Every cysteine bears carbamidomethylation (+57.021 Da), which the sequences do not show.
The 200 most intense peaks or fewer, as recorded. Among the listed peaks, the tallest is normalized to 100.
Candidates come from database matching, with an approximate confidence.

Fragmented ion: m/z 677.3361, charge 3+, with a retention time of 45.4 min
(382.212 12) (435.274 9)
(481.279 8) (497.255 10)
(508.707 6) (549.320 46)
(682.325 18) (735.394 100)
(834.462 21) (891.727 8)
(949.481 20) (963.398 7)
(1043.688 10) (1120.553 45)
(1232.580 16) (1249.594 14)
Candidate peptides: {"WNPVANVEGNDVWNFLR": "99%"}
Modified residues: none
Theoretical neutral mass: 2028.9806 Da
Precursor error: +2.9 ppm
Explained intensity: 88%
Bond coverage: 9 of 16
Observed mass: 2028.986 Da
Residues whose order the peaks leave open: W1-V4, A5-N6, G9-N10, F15-R17
Assigned peaks: 735.394 y(5), 549.320 y(4), 1120.553 y(9), 834.462 y(6), 949.481 y(7), 682.325 b(6), 1232.580 y(10)-NH3, 1249.594 y(10), 497.255 b(4), 435.274 y(3), 481.279 int(PVANV)

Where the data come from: The origin of the sample is Arabidopsis thaliana. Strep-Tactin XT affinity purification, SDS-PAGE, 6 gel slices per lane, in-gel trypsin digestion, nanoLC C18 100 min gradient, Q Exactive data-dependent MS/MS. Recorded for this sample: material: rosette leaf, StrepTactin affinity eluate. Protease used: trypsin. Instrument of acquisition: Q Exactive.